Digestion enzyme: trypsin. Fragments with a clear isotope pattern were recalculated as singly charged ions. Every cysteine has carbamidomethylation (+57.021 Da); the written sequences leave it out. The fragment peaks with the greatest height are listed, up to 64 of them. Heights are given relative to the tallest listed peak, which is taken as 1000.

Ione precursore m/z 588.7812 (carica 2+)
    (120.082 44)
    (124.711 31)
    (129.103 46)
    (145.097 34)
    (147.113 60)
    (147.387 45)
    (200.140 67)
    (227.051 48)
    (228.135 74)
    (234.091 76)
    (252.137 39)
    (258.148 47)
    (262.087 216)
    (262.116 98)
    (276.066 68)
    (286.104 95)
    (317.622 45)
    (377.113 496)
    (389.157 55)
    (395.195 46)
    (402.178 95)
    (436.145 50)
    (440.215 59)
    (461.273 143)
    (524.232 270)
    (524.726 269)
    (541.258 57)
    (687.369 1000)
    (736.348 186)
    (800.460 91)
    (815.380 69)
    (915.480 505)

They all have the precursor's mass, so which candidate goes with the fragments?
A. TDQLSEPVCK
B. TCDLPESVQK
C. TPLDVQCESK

Candidate B, TCDLPESVQK.

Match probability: 99%
Interpreted peaks:
- y6, 687.369
- y8, 915.480
- b3, 377.113
- b2, 262.087
- y4, 461.273
- y7, 800.460
- a2, 234.091
- internal VQ, 228.135
- internal CD, 276.066
- internal VQ-CO, 200.140
- y1, 147.113
- y2-NH3, 258.148
- y1-H2O, 129.103